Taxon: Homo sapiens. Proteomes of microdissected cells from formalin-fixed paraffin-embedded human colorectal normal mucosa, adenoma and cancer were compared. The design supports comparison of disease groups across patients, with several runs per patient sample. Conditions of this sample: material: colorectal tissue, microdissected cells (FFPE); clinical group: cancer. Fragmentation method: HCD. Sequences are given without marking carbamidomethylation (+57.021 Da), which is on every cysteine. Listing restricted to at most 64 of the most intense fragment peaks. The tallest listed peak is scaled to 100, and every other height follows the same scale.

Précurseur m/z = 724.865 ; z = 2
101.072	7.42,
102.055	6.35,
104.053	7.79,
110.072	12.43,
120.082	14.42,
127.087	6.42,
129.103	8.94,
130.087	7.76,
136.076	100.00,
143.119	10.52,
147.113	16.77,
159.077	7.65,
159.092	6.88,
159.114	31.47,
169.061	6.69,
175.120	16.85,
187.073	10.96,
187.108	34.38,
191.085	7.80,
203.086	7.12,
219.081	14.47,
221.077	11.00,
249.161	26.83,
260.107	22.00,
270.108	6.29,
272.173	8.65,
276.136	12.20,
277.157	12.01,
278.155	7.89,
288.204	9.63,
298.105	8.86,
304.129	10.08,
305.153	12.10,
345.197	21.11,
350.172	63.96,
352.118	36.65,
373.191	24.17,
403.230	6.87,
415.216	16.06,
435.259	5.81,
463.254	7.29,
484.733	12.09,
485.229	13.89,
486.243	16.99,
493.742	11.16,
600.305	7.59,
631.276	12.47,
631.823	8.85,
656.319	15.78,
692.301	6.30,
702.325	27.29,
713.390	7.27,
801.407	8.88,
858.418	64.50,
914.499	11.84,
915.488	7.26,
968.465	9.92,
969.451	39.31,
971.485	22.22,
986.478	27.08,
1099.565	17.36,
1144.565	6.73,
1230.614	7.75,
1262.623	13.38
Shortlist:
#1 SVYIQGVASEHMK: 99%
Mods: none
Elemental formula: C63H101N17O20S
Explained intensity: 59%
From protein: Galectin-4 (LGALS4, P56470)
Position in protein: 32-44
Measured neutral mass: 1447.715 Da
Assigned peaks:
m/z 101.07: imm Q
m/z 102.06: imm E
m/z 104.05: imm M
m/z 110.07: imm H
m/z 129.10: y1-H2O
m/z 130.09: y1-NH3
m/z 136.08: imm Y
m/z 147.11: y1
m/z 159.08: int(AS)
m/z 159.11: a2
m/z 187.11: b2
m/z 249.16: int(YI-CO)
m/z 277.16: int(YI)
m/z 278.16: y2
m/z 350.17: b3
m/z 415.22: y3
m/z 435.26: a4
m/z 463.25: b4
m/z 484.73: y9-H2O^2+
m/z 485.23: y9-NH3^2+
m/z 493.74: y9^2+
m/z 702.33: y6
m/z 858.42: y8
m/z 968.47: y9-H2O
m/z 969.45: y9-NH3
m/z 986.48: y9
m/z 1099.57: y10
m/z 1262.62: y11